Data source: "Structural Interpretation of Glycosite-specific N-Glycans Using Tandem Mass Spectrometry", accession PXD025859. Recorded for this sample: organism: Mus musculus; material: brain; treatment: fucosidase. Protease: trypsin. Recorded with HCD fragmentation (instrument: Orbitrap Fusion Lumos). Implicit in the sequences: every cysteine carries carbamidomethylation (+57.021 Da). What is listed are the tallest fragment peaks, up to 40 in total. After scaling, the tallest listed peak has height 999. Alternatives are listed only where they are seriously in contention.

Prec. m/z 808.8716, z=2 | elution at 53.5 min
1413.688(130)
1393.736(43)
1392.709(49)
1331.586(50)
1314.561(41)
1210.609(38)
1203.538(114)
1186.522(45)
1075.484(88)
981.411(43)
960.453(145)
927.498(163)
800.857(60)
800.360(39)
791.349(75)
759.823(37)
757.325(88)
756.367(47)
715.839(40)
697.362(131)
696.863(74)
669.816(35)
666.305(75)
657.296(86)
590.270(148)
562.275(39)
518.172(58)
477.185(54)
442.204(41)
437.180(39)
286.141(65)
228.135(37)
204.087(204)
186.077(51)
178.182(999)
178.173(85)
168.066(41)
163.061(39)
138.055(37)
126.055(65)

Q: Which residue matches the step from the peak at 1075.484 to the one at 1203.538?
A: The two peaks differ by 128.054; this matches glutamine (Q), residue mass 128.059.

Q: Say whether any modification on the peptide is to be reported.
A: No, none.

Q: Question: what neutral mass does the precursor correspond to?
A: That works out to 1615.729 Da: (m/z − 1.00728) × 2.

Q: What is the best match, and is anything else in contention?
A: DAVQQDGFNSLNTAH, 0.99

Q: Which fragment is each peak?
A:
- b3, 286.141
- y4, 442.204
- b6, 657.296
- y12++, 666.305
- y13++, 715.839
- y7, 756.367
- precursor-NH3++, 800.360
- precursor-NH3++ 13C, 800.857
- y9, 960.453
- y10, 1075.484
- y11-NH3, 1186.522
- y11, 1203.538
- y12-NH3, 1314.561
- y12, 1331.586

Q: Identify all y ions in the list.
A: y4, y7, y9, y10, y11, y12 and y13.

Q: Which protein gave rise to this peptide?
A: Serine/threonine-protein phosphatase 2B catalytic subunit beta isoform (PPP3CB, P16298, Homo sapiens), residues 497 to 511 (shared; other genes: 2).

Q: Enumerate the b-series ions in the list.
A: b3 and b6.